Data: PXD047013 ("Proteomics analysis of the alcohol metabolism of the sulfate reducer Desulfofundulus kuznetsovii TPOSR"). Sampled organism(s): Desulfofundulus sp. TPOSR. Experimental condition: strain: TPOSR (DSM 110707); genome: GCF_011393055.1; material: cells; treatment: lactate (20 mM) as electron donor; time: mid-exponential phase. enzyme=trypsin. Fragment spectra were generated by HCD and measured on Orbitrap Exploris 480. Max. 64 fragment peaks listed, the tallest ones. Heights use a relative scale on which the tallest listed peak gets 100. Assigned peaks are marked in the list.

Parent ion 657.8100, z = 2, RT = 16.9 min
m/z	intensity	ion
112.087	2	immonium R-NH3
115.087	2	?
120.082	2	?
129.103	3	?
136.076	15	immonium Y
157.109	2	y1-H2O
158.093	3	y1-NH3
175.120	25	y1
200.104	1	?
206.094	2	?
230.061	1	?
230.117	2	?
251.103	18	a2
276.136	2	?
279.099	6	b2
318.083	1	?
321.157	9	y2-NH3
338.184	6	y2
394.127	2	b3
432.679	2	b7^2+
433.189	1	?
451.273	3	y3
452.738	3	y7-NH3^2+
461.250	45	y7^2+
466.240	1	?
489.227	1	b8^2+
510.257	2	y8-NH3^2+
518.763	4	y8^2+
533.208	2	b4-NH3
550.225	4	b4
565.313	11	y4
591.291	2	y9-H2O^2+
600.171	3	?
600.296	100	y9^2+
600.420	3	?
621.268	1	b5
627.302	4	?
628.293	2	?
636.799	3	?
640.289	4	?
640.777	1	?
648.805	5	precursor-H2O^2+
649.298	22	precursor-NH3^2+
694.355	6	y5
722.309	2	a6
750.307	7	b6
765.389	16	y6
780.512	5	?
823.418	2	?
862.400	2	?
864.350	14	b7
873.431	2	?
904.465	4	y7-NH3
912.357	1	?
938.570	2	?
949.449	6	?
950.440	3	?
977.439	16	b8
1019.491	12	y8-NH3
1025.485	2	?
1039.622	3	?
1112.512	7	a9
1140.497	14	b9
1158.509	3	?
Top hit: DYDRAENIYR
Probability correct: 99%
Modified residues: none; Monoisotopic mass: 1313.6000 Da; Intensity explained: 85%; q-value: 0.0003